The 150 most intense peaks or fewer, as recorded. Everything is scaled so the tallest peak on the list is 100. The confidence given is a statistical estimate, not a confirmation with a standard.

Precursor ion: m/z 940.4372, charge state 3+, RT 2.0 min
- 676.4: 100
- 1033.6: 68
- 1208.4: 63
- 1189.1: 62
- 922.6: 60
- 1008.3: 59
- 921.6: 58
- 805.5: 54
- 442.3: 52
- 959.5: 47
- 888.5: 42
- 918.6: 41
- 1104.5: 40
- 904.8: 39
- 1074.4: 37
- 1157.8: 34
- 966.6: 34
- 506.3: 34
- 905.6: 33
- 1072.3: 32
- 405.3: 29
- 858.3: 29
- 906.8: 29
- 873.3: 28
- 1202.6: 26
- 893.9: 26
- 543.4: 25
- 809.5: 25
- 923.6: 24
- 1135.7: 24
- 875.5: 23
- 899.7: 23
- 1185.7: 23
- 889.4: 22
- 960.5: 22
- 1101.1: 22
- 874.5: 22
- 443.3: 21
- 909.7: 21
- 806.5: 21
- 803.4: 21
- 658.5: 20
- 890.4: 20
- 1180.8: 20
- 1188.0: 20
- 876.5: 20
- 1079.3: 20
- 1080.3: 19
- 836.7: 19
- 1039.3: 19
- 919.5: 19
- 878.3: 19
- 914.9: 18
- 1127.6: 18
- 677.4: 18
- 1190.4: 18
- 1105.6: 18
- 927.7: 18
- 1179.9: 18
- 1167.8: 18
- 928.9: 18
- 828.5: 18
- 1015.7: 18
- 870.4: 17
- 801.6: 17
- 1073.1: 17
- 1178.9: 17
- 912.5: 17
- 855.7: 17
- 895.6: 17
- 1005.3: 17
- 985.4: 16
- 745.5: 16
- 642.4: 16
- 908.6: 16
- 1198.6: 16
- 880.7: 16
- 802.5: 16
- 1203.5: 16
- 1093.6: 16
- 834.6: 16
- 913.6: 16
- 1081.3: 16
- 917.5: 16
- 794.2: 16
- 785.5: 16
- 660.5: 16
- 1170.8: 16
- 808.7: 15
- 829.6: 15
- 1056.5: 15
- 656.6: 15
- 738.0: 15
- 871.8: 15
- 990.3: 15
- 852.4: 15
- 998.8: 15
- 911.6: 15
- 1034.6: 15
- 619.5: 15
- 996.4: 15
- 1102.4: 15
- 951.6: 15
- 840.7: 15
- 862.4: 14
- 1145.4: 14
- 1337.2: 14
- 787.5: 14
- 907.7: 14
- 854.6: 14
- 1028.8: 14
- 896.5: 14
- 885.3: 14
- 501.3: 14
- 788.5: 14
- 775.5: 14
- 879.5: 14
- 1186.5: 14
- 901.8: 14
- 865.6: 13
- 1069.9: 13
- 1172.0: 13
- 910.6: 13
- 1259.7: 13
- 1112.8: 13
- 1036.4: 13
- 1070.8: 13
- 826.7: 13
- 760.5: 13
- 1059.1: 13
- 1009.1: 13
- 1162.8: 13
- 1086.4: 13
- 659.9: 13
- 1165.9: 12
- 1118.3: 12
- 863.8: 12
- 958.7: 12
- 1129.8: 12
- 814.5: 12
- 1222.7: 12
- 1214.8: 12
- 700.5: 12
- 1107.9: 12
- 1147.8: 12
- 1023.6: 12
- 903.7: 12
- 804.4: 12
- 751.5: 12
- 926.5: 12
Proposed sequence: none found

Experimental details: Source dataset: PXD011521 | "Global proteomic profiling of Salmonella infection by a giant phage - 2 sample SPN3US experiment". The peptides result from digestion with trypsin. Recorded on LTQ Orbitrap Velos. Fragment m/z values are accurate only to about 0.5.